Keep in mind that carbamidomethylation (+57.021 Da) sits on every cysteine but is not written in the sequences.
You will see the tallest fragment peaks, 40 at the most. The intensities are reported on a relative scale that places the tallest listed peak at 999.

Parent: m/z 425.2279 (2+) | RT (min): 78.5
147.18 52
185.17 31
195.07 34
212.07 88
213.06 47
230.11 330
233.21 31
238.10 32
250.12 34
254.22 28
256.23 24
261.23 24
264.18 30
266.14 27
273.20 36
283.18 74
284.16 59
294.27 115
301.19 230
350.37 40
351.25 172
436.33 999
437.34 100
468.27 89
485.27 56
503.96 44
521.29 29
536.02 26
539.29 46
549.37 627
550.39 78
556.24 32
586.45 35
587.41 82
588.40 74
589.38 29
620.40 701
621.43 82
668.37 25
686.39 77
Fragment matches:
* 147.18 = y1 +K
* 294.27 = y2 +F
* 436.33 = y4 +AA
* 549.37 = y5 +L
* 620.40 = y6 +A
* 230.11 = b2 +DN
* 301.19 = b3 +A
* 485.27 = b5 +LA
* 556.24 = b6 +A
* 212.07 = b2-H2O
* 283.18 = b3-H2O
* 468.27 = b5-NH3
* 539.29 = b6-NH3
* 686.39 = b7-NH3
* 273.20 = a3
* 437.34 = y4 M+1
* 550.39 = y5 M+1
* 621.43 = y6 M+1
Candidate: DNALAAFK
ID confidence: 0.99
Mods: none
Elemental formula: C38H60N10O12
Calculated mass: 848.4392 Da
Intensity explained: 80%
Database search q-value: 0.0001
From protein: Phenylalanine--tRNA ligase alpha subunit (pheS, Q6MMJ2)
Taxon: Bdellovibrio bacteriovorus
Measured neutral mass: 848.441 Da

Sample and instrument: Sample details: organism: Bdellovibrio bacteriovorus; material: cells; extract: sucrose gradient top fraction (soluble cytosolic proteins); method: LTQ Orbitrap Velos, CID, 120 min stepped gradient. The digest was prepared with trypsin. Precursors were fragmented using CID. Fragment tolerance: 0.5 m/z.